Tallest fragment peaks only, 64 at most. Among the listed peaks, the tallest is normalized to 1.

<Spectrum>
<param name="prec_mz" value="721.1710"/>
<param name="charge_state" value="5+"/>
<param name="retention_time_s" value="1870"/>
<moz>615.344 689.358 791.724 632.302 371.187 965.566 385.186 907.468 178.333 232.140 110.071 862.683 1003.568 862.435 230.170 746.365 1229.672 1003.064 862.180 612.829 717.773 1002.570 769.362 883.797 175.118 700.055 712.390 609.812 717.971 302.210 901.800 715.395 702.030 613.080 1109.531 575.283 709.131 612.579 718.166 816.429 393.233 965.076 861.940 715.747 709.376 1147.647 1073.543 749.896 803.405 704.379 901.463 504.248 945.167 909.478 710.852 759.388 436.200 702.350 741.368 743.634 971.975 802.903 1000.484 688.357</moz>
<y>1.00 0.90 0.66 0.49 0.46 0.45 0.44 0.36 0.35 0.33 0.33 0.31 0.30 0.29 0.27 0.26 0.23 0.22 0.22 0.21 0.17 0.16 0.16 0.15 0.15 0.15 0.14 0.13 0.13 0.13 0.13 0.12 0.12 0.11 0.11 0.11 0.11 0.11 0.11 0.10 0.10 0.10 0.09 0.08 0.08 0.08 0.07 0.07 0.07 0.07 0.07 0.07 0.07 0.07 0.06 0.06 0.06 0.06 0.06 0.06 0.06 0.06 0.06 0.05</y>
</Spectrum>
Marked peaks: y1 +R 175.118 | y3²⁺ +K(+229.16)A 302.210 | y9 1229.672 | y9²⁺ 615.344 | y12²⁺ +PGD 749.896 | y17³⁺ 816.429 | y19³⁺ +SD 883.797 | y20³⁺ +A 907.468 | y21³⁺ +I 945.167 | b3 +(+229.16)-C(+57.02)GG 504.248 | b4 +A 575.283 | b5 +G 632.302 | b6 +H 769.362 | b6²⁺ 385.186 | b15³⁺ 702.030 | b18³⁺ +PGD 791.724 | b24³⁺ 1000.484 | b13-H2O²⁺ 901.463 | a6 741.368 | p-NH3⁵⁺ 717.773 | immonium H 110.071 | tag ion 230.170 | p-NH3⁵⁺ iso1 717.971 | p-NH3⁵⁺ iso2 718.166
Plausible peptides: {"(+229.16)-C(+57.02)GGAGHIASDC(+57.02)K(+229.16)FQRPGDPQSAQDK(+229.16)AR": "90%"}
Modified residues: a TMT 6/10/11-plex tag on the N-terminus, carbamidomethylation on C1, carbamidomethylation on C11, a TMT 6/10/11-plex tag on K12 and a TMT 6/10/11-plex tag on K25
Bonds covered: 11 of 26
Protein: Splicing factor 1 (SF1, Q15637)
Measured neutral mass: 3600.819 Da
Order not fixed by the main ion series: C1-G3, S9-D10, C11-R15, P16-D18, P19-D24, K25-A26

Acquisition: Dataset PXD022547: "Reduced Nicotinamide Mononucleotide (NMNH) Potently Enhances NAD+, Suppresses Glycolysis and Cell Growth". organism=Homo sapiens. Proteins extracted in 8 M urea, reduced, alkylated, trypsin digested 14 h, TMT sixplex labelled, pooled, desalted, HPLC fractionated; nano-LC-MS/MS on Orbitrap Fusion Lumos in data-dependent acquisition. Experimental condition: material: cultured cells. Digestion protease: trypsin. Data were collected with HCD fragmentation on Orbitrap Fusion Lumos.